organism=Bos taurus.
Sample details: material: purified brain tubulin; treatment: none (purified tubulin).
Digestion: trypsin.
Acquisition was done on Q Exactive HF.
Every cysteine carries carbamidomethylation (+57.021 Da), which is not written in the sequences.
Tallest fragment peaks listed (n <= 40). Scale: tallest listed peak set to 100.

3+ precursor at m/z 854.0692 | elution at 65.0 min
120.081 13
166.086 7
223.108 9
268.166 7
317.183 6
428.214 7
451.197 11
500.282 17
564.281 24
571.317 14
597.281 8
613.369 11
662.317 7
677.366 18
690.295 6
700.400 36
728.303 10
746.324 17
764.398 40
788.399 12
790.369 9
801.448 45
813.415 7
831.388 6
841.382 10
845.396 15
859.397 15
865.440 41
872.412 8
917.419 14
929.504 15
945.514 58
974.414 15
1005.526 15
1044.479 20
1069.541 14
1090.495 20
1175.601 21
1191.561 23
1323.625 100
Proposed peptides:
- LADQCTGLQGFLVFHSFGGGTGSGF - 90%
Modified residues: only the fixed ones; Intensity explained: 12%; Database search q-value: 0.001; Observed mass: 2559.186 Da; Specificity: one end was not made by the enzyme
Explained peaks: 120.081 -> imm(F), 166.086 -> y1+, 223.108 -> y2+, 428.214 -> b4+, 728.303 -> b7-H2O+, 841.382 -> b8-H2O+, 859.397 -> b8+, 1044.479 -> b10+